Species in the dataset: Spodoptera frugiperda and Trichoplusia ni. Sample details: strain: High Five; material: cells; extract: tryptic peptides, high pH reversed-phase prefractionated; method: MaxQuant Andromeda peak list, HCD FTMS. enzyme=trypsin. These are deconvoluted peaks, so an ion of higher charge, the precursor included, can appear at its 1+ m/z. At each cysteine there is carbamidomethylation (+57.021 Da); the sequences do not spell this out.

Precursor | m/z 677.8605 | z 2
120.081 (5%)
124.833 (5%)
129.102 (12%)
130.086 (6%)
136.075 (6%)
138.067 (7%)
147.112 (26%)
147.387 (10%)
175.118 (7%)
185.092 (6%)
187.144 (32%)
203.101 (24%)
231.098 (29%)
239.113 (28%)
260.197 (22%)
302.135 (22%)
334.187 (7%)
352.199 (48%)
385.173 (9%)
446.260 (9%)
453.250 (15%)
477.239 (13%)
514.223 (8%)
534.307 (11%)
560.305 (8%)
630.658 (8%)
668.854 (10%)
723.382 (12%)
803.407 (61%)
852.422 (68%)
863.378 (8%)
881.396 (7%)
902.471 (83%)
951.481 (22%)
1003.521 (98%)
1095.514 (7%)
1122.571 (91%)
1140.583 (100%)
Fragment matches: y1 +K (147.112), y2 +I (260.197), y4 +GE (446.260), y5 +N (560.305), y7 +GW (803.407), y8 +V (902.471), y9 +T (1003.521), y10 +H (1140.583), b3 +TLH (352.199), b4 +T (453.250), b10 (1095.514), y1-H2O (129.102), y1-NH3 (130.086), y10-H2O (1122.571), b3-H2O (334.187), b5-H2O (534.307), a2 (187.144), precursor-H2O(2+) (668.854), internal HT (239.113)
Interpretation: TLHTVGWNGEIK
ID confidence: highly likely
Competing matches: TLHTVGWNGELK (less likely)
These differ only by I and L, which have the same mass.
Mods: none | Monoisotopic mass: 1353.7041 Da | Precursor error: +1.7 ppm | Cleavages seen: 8 of 11 | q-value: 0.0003 | Stretches of unproven order: T1-L2, G6-W7, G9-E10